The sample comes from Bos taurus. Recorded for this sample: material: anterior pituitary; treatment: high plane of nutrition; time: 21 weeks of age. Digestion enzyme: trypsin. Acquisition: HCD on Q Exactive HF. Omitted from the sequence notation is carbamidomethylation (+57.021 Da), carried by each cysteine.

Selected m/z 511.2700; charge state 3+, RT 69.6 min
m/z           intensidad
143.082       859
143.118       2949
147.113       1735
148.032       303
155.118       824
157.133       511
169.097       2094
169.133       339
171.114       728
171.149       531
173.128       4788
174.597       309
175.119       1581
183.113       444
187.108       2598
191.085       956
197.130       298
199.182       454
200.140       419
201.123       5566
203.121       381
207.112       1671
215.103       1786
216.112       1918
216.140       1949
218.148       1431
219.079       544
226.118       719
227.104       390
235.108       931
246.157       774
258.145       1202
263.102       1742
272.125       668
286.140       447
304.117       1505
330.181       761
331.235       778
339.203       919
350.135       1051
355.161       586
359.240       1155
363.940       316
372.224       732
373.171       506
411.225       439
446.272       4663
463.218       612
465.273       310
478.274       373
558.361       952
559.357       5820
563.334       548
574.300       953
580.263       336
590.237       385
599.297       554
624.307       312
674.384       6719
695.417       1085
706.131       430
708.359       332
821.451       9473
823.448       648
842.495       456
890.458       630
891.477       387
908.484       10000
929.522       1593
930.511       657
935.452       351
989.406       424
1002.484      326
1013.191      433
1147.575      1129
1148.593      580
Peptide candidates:
  VDGISMSFHNLLAK [high]
Mods: none | Molecular formula: C68H110N18O20S | Calculated monoisotopic mass: 1530.7864 Da | Precursor mass error: +1.1 ppm | Observed mass: 1530.788 Da | Order not fixed by the main ion series: V1-D2, S5-M6, N10-L11
Matched peaks: 147.11 -> y1+, 187.11 -> a2+, 200.14 -> y2-H2O+, 201.12 -> y2-NH3+, 215.10 -> b2+, 218.15 -> y2+, 258.15 -> internal-GIS, 272.13 -> b3+, 286.14 -> internal-DGI, 331.24 -> y3+, 373.17 -> internal-DGIS, 558.36 -> y5+, 574.30 -> y10++, 695.42 -> y6+, 708.36 -> y13-NH3++, 842.50 -> y7+, 929.52 -> y8+